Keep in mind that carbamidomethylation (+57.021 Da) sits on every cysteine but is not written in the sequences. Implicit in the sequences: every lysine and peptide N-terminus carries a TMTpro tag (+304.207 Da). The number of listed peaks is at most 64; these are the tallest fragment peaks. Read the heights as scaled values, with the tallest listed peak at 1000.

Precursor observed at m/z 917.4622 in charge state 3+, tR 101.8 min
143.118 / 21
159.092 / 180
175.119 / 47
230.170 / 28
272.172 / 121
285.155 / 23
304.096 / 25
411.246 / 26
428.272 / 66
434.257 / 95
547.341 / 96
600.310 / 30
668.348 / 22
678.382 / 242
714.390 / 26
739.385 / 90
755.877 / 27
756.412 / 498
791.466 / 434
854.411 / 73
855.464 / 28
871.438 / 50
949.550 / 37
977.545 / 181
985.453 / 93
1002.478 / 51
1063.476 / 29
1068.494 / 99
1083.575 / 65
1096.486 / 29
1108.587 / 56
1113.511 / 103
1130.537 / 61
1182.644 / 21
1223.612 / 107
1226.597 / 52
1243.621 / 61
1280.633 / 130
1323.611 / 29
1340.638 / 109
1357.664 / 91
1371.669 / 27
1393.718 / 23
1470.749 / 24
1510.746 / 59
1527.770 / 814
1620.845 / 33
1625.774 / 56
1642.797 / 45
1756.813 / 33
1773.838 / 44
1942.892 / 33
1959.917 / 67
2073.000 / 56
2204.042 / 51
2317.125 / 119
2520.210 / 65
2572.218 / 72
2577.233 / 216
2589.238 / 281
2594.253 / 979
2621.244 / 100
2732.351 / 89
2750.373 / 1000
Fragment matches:
175.119	y1 +R
272.172	y2 +P
428.272	y3 +R
756.412	y6 +AQE
871.438	y7 +D
1002.478	y8 +M
1130.537	y9 +Q
1243.621	y10 +L
1357.664	y11 +N
1470.749	y12 +I
1527.770	y13 +G
1642.797	y14 +D
1773.838	y15 +M
1959.917	y16 +W
2073.000	y17 +L
2204.042	y18 +M
2317.125	y19 +L
434.257	b1 +E
547.341	b2 +L
678.382	b3 +M
791.466	b4 +L
977.545	b5 +W
1108.587	b6 +M
1223.612	b7 +D
1280.633	b8 +G
1393.718	b9 +I
1620.845	b11 +NL
411.246	y3-NH3
668.348	y5-NH3
739.385	y6-NH3
854.411	y7-NH3
985.453	y8-NH3
1113.511	y9-NH3
1226.597	y10-NH3
1340.638	y11-NH3
1510.746	y13-NH3
755.877	y13-NH3 2+
1625.774	y14-NH3
1756.813	y15-NH3
1942.892	y16-NH3
949.550	a5
2750.373	precursor
285.155	internal GIN
304.096	internal MDG
159.092	immonium W
Peptide matches:
1. ELMLWMDGINLQMDAQERPR [very strong]
Elemental formula: C112[13C]7H193N31[15N]2O35S3
Calculated mass: 2749.3675 Da
Precursor mass error: -1.0 ppm
Bonds covered: 17 of 19
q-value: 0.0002
Taxon: Rattus norvegicus
Observed mass: 2749.365 Da

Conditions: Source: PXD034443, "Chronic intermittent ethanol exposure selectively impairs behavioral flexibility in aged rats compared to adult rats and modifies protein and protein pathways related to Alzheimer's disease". This sample is of Rattus norvegicus origin. Recorded for this sample: material: hippocampus; time: young adult (8 weeks old at start); tmt mix: ethanol gavage and water gavage rats; fraction: 7. Digestion: trypsin. Source instrument: Q Exactive HF.